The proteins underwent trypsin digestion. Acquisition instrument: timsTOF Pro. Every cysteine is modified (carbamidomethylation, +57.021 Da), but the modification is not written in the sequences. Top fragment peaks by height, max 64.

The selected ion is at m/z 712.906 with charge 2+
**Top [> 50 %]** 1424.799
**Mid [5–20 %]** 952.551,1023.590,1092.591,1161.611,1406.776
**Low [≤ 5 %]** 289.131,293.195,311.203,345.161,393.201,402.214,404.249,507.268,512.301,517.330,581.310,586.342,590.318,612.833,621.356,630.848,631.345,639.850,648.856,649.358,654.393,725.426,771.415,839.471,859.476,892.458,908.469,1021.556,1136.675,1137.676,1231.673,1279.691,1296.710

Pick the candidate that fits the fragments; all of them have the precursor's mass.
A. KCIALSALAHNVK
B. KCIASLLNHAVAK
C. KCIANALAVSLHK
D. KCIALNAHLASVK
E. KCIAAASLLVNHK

KCIALNAHLASVK, candidate D.

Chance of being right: 99%
Assignments:
* 289.131 = b2
* 345.161 = int CIA
* 402.214 = b3
* 404.249 = y4
* 512.301 = y10++
* 517.330 = y5
* 581.310 = b11-H2O++
* 586.342 = b5
* 590.318 = b11++
* 630.848 = b12-H2O++
* 631.345 = b12-NH3++
* 639.850 = b12++
* 648.856 = y12++
* 649.358 = y12++ M+1
* 654.393 = y6
* 725.426 = y7
* 771.415 = b7
* 839.471 = y8
* 908.469 = b8
* 952.551 = y9
* 1021.556 = b9
* 1023.590 = y10
* 1092.591 = b10
* 1136.675 = y11
* 1161.611 = b11-H2O
* 1279.691 = y12-NH3
* 1296.710 = y12
* 1424.799 = parent